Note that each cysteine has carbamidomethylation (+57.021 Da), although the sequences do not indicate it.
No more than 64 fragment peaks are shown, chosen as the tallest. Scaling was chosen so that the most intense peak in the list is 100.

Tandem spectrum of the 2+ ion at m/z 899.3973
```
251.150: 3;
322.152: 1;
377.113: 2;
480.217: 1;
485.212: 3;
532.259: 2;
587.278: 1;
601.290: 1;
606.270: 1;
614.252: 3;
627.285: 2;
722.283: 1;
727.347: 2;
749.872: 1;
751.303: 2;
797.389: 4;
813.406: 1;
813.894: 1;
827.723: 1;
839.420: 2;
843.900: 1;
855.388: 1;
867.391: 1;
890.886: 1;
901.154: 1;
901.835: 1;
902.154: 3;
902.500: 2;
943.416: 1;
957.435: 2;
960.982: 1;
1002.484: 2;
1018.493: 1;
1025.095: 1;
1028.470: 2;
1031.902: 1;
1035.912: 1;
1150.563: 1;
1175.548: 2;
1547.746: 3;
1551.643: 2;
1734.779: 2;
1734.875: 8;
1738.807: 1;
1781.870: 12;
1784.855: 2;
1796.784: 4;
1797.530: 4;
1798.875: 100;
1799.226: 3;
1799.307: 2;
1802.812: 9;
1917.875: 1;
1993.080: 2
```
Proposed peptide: FVDGGM[Oxidation]FATELEYM[Oxidation]R (strong)
Modified residues: oxidation on M6 and oxidation on M14
Elemental formula: C79H116N18O26S2
Precursor error: +2.8 ppm
Explained intensity: 9%
Protein: Phosphoinositide 3-kinase regulatory subunit 4 (Pik3r4, Q8VD65)
Protein positions: 202-216
Species: Mus musculus
Precursor neutral mass: 1796.780 Da
Order not shown by the fragments: F1-V2, D3-M6, T9-E10, M14-R15
Identified fragments: 322.15 (y2); 485.21 (y3); 614.25 (y4); 727.35 (y5); 867.39 (p-64(2+)); 890.89 (p-17(2+)); 957.44 (y7); 1028.47 (y8); 1175.55 (y9); 1551.64 (y13)

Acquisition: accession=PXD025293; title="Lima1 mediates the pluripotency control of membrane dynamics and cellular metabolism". The analysed material came from Mus musculus. Conditions of this sample: treatment: proximity-dependent biotinylation of Lima1 interactors; extract: anti-biotin antibody enrichment of biotinylated peptides. Proteins were proteolysed with trypsin. Instrument = timsTOF Pro. Processing: isotope clusters collapsed and converted to charge 1; other peaks left as measured.